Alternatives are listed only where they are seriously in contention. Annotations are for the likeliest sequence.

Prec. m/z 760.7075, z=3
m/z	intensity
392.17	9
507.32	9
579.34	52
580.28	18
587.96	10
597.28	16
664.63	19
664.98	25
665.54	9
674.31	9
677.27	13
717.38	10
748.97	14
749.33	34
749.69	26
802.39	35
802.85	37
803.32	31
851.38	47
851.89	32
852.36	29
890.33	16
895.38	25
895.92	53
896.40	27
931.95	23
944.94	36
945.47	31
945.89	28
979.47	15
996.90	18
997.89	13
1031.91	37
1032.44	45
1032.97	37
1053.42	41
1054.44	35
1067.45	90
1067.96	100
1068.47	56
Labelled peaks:
- y4, 392.17
- y6, 677.27
- y15++, 851.38
- b5, 579.34
- b14++, 802.85
- b15++, 895.92
- b16++, 944.94
- b17++, 996.90
- b17+++, 664.98
- b18++, 1032.44
- b19++, 1067.96
- y11-H2O++ or b15+++, 597.28
- b5 isotope, 580.28
Matches:
1) RHGLDNYRGYSLGNWVCAAK	90%
PTMs: none
Explained intensity: 39%
Backbone bonds with an ion: 7 of 19
Protein: Lysozyme C (LYZ, P00698)
Residues: 32-51
Organism: Gallus gallus
Order not fixed by the main ion series: R1-D5, N6-N14

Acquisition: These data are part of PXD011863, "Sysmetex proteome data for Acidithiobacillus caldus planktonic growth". Biological source: Acidithiobacillus caldus. Experimental condition: material: planktonic cells. Digestion: trypsin. The instrument in this experiment was LTQ Orbitrap Elite. Fragment m/z values are accurate only to about 0.5.